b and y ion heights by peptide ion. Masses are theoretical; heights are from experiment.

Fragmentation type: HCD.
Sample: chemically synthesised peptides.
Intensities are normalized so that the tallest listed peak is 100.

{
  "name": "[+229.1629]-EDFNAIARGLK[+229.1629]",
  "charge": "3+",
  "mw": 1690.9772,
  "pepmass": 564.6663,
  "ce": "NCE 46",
  "peakList": [[351.7448, 3, "y4++"], [359.2128, 24, "b1+"], [376.2757, 90, "y1+"], [387.2634, 3, "y5++"], [443.8054, 4, "y6++"], [474.2397, 100, "b2+"], [479.3240, 7, "y7++"], [489.3598, 20, "y2+"], [536.3455, 8, "y8++"], [546.3813, 69, "y3+"], [573.8089, 6, "b8++"], [609.8796, 28, "y9++"], [621.3082, 52, "b3+"], [658.8616, 3, "b10++"], [735.3511, 95, "b4+"], [806.3882, 56, "b5+"], [919.4723, 12, "b6+"], [957.6407, 3, "y7+"], [990.5094, 6, "b7+"]]
}

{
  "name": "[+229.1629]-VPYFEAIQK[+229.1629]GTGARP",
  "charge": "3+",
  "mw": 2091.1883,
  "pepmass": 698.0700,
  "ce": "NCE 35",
  "peakList": [[116.0706, 3, "y1+"], [272.1717, 1, "y2+"], [329.2386, 69, "b1+"], [400.2303, 2, "y4+"], [426.2914, 1, "b2+"], [458.2823, 2, "y7++"], [501.2780, 1, "y5+"], [522.3116, 3, "y8++"], [558.2994, 6, "y6+"], [578.8536, 3, "y9++"], [589.3547, 6, "b3+"], [614.3722, 13, "y10++"], [678.8935, 3, "y11++"], [736.4232, 5, "b4+"], [752.4277, 9, "y12++"], [767.9553, 3, "b9++"], [796.4661, 2, "b10++"], [833.9594, 13, "y13++"], [865.4657, 7, "b5+"], [875.5006, 2, "b12++"], [882.4857, 100, "y14++"], [911.0192, 2, "b13++"], [915.5573, 3, "y7+"], [936.5028, 5, "b6+"], [1043.6160, 4, "y8+"], [1049.5869, 1, "b7+"], [1156.7000, 2, "y9+"], [1227.7371, 2, "y10+"], [1356.7797, 2, "y11+"], [1503.8481, 1, "y12+"]]
}

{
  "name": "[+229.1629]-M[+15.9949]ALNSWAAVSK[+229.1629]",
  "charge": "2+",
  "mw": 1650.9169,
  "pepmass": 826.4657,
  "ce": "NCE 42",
  "peakList": [[376.2757, 61, "y1+"], [377.2056, 29, "b1+"], [448.2427, 14, "b2+"], [463.3078, 100, "y2+"], [561.3268, 5, "b3+"], [562.3762, 37, "y3+"], [633.4133, 47, "y4+"], [675.3697, 5, "b4+"], [704.4504, 40, "y5+"], [762.4017, 5, "b5+"], [890.5297, 17, "y6+"], [977.5618, 9, "y7+"], [1091.6046, 7, "y8+"], [1204.6887, 3, "y9+"], [1275.7258, 3, "y10+"]]
}

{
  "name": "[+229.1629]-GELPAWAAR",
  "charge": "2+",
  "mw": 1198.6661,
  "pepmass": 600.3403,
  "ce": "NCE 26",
  "peakList": [[175.1190, 100, "y1+"], [246.1561, 7, "y2+"], [287.1917, 11, "b1+"], [317.1932, 7, "y3+"], [416.2343, 69, "b2+"], [503.2725, 5, "y4+"], [529.3184, 74, "b3+"], [626.3711, 5, "b4+"], [671.3624, 70, "y6+"], [697.4082, 85, "b5+"], [784.4464, 60, "y7+"], [883.4875, 46, "b6+"], [913.4890, 14, "y8+"], [954.5247, 58, "b7+"], [1025.5618, 67, "b8+"]]
}

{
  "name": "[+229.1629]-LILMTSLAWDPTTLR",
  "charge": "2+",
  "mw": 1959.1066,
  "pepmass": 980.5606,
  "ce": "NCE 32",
  "peakList": [[175.1190, 6, "y1+"], [288.2030, 1, "y2+"], [343.2543, 20, "b1+"], [456.3383, 19, "b2+"], [569.4224, 16, "b3+"], [587.3511, 100, "y5+"], [700.4629, 11, "b4+"], [702.3781, 2, "y6+"], [801.5106, 8, "b5+"], [888.5426, 6, "b6+"], [959.4945, 7, "y8+"], [1001.6266, 6, "b7+"], [1072.6638, 12, "b8+"], [1159.6106, 5, "y10+"], [1258.7430, 3, "b9+"], [1260.6583, 7, "y11+"], [1373.7700, 31, "b10+"], [1391.6987, 6, "y12+"], [1504.7828, 8, "y13+"], [1617.8669, 6, "y14+"]]
}

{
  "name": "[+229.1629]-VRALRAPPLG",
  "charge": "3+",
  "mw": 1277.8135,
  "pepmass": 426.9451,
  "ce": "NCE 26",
  "peakList": [[243.1735, 50, "b2++"], [286.1761, 25, "y3+"], [383.2289, 100, "y4+"], [413.2846, 100, "b5++"], [448.8032, 50, "b6++"], [545.8560, 17, "b8++"], [602.3980, 17, "b9++"], [723.4512, 17, "y7+"], [794.4883, 25, "y8+"]]
}

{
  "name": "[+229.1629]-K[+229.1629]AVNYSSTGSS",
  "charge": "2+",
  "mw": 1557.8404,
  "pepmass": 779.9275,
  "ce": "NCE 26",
  "peakList": [[193.0819, 3, "y2+"], [250.1034, 1, "y3+"], [351.1510, 6, "y4+"], [438.1831, 5, "y5+"], [517.8236, 14, "b5++"], [525.2151, 4, "y6+"], [561.3396, 22, "b6++"], [587.4281, 6, "b1+"], [604.8556, 29, "b7++"], [655.3795, 54, "b8++"], [658.4652, 3, "b2+"], [683.8902, 55, "b9++"], [688.2784, 2, "y7+"], [727.4062, 100, "b10++"], [757.5336, 7, "b3+"], [802.3214, 2, "y8+"], [871.5765, 5, "b4+"], [1034.6399, 5, "b5+"], [1121.6719, 6, "b6+"], [1208.7040, 5, "b7+"]]
}

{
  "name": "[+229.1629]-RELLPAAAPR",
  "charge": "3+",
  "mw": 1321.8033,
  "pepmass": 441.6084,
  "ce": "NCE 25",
  "peakList": [[175.1190, 12, "y1+"], [193.6393, 5, "b1++"], [258.1606, 22, "b2++"], [272.1717, 5, "y2+"], [291.6715, 91, "y6++"], [314.7026, 25, "b3++"], [343.2088, 6, "y3+"], [348.2136, 2, "y7++"], [371.2447, 77, "b4++"], [414.2459, 25, "y4+"], [419.7710, 19, "b5++"], [455.2896, 20, "b6++"], [485.2831, 28, "y5+"], [490.8082, 27, "b7++"], [526.3267, 54, "b8++"], [574.8531, 4, "b9++"], [582.3358, 100, "y6+"], [628.3979, 6, "b3+"], [695.4199, 7, "y7+"], [741.4821, 26, "b4+"], [808.5040, 7, "y8+"], [937.5466, 1, "y9+"], [980.6090, 1, "b7+"], [1051.6461, 3, "b8+"]]
}

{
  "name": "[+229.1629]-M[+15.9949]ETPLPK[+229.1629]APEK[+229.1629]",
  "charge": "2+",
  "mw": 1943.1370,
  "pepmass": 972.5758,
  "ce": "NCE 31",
  "peakList": [[376.2757, 30, "y1+"], [377.2056, 16, "b1+"], [506.2482, 23, "b2+"], [564.3631, 51, "y6++"], [602.3711, 73, "y3+"], [607.2959, 46, "b3+"], [636.3753, 6, "b7++"], [669.4315, 53, "y8++"], [671.8939, 15, "b8++"], [673.4082, 39, "y4+"], [719.9553, 21, "y9++"], [817.4327, 42, "b5+"], [1030.6661, 6, "y5+"], [1127.7189, 100, "y6+"], [1271.7434, 10, "b7+"], [1337.8557, 79, "y8+"], [1342.7805, 21, "b8+"], [1438.9033, 19, "y9+"], [1567.9459, 8, "y10+"], [1568.8759, 9, "b10+"]]
}

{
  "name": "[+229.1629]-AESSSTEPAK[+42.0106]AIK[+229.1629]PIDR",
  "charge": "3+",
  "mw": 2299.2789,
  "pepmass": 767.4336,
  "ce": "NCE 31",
  "peakList": [[175.1190, 57, "y1+"], [290.1459, 5, "y2+"], [301.2073, 10, "b1+"], [429.2740, 4, "y5++"], [430.2499, 20, "b2+"], [485.8160, 10, "y6++"], [500.2827, 36, "y4+"], [517.2819, 7, "b3+"], [521.3345, 4, "y7++"], [604.3140, 6, "b4+"], [606.3873, 10, "y8++"], [630.3195, 5, "b10++"], [665.8380, 6, "b11++"], [690.4323, 100, "y10++"], [691.3460, 10, "b5+"], [754.9536, 7, "y11++"], [792.3937, 13, "b6+"], [805.4774, 7, "y12++"], [857.5406, 13, "y5+"], [892.5094, 5, "y14++"], [901.0090, 40, "b13++"], [921.4363, 67, "b7+"], [936.0254, 13, "y15++"], [970.6247, 12, "y6+"], [1000.5467, 12, "y16++"], [1041.6617, 20, "y7+"], [1063.5909, 47, "b16++"], [1089.5261, 11, "b9+"], [1211.7673, 7, "y8+"], [1282.8044, 5, "y9+"], [1379.8572, 14, "y10+"]]
}